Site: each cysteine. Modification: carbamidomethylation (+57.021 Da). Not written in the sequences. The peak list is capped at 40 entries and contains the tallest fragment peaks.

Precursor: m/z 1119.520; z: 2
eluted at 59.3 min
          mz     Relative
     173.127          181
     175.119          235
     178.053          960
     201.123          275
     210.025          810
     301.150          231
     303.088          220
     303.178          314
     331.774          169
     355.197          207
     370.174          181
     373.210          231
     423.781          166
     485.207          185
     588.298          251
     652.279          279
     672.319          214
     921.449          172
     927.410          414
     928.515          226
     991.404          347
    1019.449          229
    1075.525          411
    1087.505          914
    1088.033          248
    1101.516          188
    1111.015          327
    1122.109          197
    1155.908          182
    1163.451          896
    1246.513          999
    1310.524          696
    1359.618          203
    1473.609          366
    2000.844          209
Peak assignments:
y1 +R	175.119
y5	652.279
y8 +HSD	991.404
y10 +GD	1163.451
y11 +F	1310.524
y18^2	1019.449
b2 +TV	201.123
b4 +AT	373.210
b6 +QS	588.298
b9 +LNI	928.515
y8-CH4SO	927.410
y12-CH4SO	1359.618
b4-H2O	355.197
a2	173.127
p-NH3^2	1111.015
int(ATQ)	301.150
What it could be:
1) TVATQSLNIFGDHSDVM(+15.99)ACR (90%)
Modifications: oxidation on M17
Chemical formula: C92H148N28O33S2
Share of listed intensity explained: 42%
Bond coverage: 8 of 19
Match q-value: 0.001
Neutral mass: 2237.025 Da

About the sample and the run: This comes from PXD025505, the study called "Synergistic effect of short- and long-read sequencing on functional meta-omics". Experimental condition: organism: human gut metagenome; material: feces; clinical group: healthy; extract: protein fraction from sequential DNA/RNA/protein extraction, in-gel tryptic digest. The proteins had been digested by trypsin. The experiment used Q Exactive HF as its mass spectrometer.